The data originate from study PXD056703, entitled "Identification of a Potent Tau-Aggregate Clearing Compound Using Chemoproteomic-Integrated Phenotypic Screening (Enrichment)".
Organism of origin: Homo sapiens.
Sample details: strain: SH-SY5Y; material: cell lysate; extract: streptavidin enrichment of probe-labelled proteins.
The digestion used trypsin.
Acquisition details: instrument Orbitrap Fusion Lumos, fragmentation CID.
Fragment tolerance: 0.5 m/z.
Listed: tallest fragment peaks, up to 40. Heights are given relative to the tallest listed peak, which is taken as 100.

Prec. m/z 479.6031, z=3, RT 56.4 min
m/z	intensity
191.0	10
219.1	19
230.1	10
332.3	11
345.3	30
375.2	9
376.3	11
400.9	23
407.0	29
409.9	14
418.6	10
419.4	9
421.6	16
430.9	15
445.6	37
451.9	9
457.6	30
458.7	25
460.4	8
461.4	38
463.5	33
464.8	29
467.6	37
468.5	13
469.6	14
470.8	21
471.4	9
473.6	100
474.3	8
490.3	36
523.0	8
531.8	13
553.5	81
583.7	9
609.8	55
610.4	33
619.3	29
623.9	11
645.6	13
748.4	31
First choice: FALK[TMT6plex]EEDISR
Assignment confidence: almost certain, 99%
Modified residues: a TMT 6/10/11-plex tag on K4
Formula: C61[13C]4H106N15[15N]O20
Calculated mass: 1435.7874 Da
Precursor mass error: +0.1 ppm
Protein match: Mitochondrial fission regulator 1-like (MTFR1L, Q9H019)
Residues: 280-289
Observed mass: 1435.787 Da
Order taken from the database: I8-R10
Marked peaks: 191.0 (a2) | 219.1 (b2) | 332.3 (b3) | 345.3 (b4 2+) | 375.2 (y3) | 407.0 (y8 3+) | 409.9 (b5 2+) | 430.9 (y9 3+) | 473.6 (parent-H2O 3+) | 474.3 (b6 2+) | 490.3 (y4) | 523.0 (b7-H2O 2+) | 531.8 (b7 2+) | 553.5 (y7 2+) | 609.8 (y8 2+) | 619.3 (y5) | 645.6 (y9 2+) | 748.4 (y6)